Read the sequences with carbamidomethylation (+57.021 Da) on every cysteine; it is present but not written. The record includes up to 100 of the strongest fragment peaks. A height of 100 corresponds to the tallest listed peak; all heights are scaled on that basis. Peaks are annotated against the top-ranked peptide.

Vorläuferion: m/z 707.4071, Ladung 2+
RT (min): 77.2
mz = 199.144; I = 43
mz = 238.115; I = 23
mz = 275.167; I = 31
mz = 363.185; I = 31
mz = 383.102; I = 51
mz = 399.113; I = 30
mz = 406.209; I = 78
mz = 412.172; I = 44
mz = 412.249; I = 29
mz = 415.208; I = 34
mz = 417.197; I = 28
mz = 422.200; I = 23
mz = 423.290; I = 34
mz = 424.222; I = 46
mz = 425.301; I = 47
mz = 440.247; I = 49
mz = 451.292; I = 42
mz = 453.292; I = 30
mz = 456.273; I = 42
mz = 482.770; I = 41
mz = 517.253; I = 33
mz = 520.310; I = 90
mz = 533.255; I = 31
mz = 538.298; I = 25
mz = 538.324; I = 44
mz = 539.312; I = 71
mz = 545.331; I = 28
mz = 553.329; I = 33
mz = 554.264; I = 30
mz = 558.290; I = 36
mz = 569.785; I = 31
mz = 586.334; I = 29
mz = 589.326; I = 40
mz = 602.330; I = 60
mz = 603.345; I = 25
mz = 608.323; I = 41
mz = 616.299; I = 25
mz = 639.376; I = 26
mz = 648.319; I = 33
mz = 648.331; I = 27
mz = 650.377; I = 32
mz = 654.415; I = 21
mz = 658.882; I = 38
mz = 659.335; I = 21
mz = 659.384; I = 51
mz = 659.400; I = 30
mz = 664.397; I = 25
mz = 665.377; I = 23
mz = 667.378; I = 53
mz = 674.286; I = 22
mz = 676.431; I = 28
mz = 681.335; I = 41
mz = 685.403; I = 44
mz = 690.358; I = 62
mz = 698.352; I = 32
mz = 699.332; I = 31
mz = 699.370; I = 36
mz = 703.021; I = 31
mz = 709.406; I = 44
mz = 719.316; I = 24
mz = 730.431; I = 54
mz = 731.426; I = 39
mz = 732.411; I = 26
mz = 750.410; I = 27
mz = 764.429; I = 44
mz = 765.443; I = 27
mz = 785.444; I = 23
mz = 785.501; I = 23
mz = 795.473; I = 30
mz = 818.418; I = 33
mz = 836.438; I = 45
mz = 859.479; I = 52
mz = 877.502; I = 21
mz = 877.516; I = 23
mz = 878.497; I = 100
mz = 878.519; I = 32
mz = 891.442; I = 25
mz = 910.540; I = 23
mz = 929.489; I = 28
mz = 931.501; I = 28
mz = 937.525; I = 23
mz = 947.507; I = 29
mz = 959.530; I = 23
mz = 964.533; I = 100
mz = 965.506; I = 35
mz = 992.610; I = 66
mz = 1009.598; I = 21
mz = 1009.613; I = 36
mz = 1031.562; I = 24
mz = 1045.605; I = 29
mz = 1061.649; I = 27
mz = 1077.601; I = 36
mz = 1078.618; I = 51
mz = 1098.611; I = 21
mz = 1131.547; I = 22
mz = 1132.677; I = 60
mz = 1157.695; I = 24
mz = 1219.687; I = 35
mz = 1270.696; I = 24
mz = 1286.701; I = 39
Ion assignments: y6 at 764.429 | y7 at 877.516 | y9 at 1061.649 | y10 at 1132.677 | y11 at 1219.687 | y12^2+ at 658.882 | b5 at 424.222 | b7 at 650.377 | y5-NH3 at 648.331 | b5-H2O at 406.209 | y12^2+ isotope at 659.384
ID: PPSAAILVVYLDR, probability 75%
Measured neutral mass: 1412.800 Da

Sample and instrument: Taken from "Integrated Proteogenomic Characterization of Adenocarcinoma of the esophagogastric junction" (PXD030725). The sample analysed here came from Homo sapiens. The sample: material: esophagogastric junction tissue. enzyme=trypsin. The mass spectrometer used for acquisition was autoflex.